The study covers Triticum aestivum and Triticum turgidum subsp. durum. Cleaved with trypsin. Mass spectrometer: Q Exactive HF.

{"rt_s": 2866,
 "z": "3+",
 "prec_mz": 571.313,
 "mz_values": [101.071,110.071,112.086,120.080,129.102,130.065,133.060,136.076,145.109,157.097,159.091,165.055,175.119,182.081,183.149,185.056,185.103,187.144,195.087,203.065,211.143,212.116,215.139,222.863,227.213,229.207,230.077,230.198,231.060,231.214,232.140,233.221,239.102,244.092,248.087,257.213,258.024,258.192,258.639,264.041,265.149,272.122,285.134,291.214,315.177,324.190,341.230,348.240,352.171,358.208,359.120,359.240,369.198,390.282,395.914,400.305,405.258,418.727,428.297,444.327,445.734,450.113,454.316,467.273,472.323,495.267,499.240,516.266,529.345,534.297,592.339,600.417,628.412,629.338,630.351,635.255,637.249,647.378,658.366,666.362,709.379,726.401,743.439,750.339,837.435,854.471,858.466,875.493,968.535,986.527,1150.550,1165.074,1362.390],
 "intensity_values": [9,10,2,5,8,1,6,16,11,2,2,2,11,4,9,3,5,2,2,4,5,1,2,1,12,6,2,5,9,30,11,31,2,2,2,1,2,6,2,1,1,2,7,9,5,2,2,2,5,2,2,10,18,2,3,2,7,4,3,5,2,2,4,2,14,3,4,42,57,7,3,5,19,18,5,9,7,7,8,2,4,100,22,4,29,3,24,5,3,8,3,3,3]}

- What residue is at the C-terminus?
  Arginine [R].

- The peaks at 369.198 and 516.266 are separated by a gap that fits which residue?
  Difference 147.068, in line with phenylalanine (F) (residue mass 147.068).

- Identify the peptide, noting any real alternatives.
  {"(+144.10)-LTLGVDDQPLFHGR": "confident"}

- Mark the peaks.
  101.071 is immonium Q; 110.071 is immonium H; 112.086 is immonium R-NH3; 120.080 is immonium F; 129.102 is GV-CO internal; 145.109 is tag ion; 157.097 is GV internal; 175.119 is y1; 183.149 is PL-CO internal; 185.103 is y3^2+; 187.144 is TL-CO internal; 195.087 is HG internal; 203.065 is DD-CO internal; 211.143 is PL internal; 215.139 is TL internal; 230.198 is a1; 231.060 is DD internal; 232.140 is y2; 244.092 is DQ internal; 258.192 is b1; 258.639 is y4^2+; 272.122 is GVD internal; 285.134 is FH internal; 315.177 is y5^2+; 341.230 is b2-H2O; 352.171 is y3-NH3; 358.208 is PLF internal; 359.120 is DDQ internal; 359.240 is b2; 369.198 is y3; 444.327 is a3; 454.316 is b3-H2O; 472.323 is b3; 495.267 is PLFH internal; 499.240 is y4-NH3; 516.266 is y4; 529.345 is b4; 600.417 is a5; 628.412 is b5; 709.379 is y6-NH3; 726.401 is y6; 743.439 is b6; 837.435 is y7-NH3; 858.466 is b7; 986.527 is b8

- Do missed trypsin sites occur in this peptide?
  No site was missed.

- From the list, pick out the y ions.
  y1, y2, y3, y4, y5 and y6.